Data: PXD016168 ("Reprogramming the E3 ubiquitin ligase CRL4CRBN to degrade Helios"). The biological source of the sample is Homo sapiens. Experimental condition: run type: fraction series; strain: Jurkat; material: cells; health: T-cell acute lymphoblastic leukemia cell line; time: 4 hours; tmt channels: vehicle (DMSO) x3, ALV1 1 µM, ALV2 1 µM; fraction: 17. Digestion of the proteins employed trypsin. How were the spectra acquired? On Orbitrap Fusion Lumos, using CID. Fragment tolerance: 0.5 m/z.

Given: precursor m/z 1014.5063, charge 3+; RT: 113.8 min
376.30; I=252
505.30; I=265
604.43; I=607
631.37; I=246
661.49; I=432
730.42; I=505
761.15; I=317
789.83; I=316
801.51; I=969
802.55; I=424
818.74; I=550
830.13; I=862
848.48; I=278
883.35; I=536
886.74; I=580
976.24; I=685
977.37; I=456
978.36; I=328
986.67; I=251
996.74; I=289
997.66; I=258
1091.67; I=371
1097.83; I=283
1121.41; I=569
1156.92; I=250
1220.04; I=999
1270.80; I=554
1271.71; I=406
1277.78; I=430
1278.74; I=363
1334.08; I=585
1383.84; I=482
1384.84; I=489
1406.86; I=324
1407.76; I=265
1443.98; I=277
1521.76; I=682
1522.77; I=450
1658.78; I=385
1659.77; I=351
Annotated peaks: 376.30 -> y1, 505.30 -> y2, 604.43 -> y3, 848.48 -> y5, 1091.67 -> y7, 1277.78 -> y9, 1406.86 -> y10, 1521.76 -> y11, 1658.78 -> y12, 830.13 -> y12(2+), 886.74 -> y13(2+), 1121.41 -> y18(2+), 1156.92 -> y19(2+), 631.37 -> b3, 730.42 -> b4, 801.51 -> b5, 1270.80 -> b10, 1383.84 -> b11, 761.15 -> b12(2+), 818.74 -> b13(2+), 883.35 -> b14(2+), 976.24 -> b16(2+), 1097.83 -> b18(2+), 1220.04 -> b20(2+), 1334.08 -> b22(2+), 802.55 -> b5 M+1, 1271.71 -> b10 M+1, 1278.74 -> y9 M+1, 1384.84 -> b11 M+1, 1407.76 -> y10 M+1, 1522.77 -> y11 M+1, 1659.77 -> y12 M+1
Peptide call: [+229.1629]-SQWVAPSSVVLHDEGQ[+0.9840]NEEDVEK[+229.1629] [good, 90%]; alternatively [+229.1629]-SQWVAPSSVVLHDEGQN[+0.9840]EEDVEK[+229.1629] [speculative, 5%]
Same sequence; the site is what is uncertain.
PTMs: a TMT 6/10/11-plex tag on the N-terminus, deamidation on Q16 and a TMT 6/10/11-plex tag on K23
Formula: C126[13C]8H207N31[15N]2O47
Monoisotopic mass: 3040.5031 Da
Intensity explained: 85%
Measured neutral mass: 3040.497 Da
Order taken from the database: S1-W3, P6-V10, G15-Q16, N17-E18, E19-D20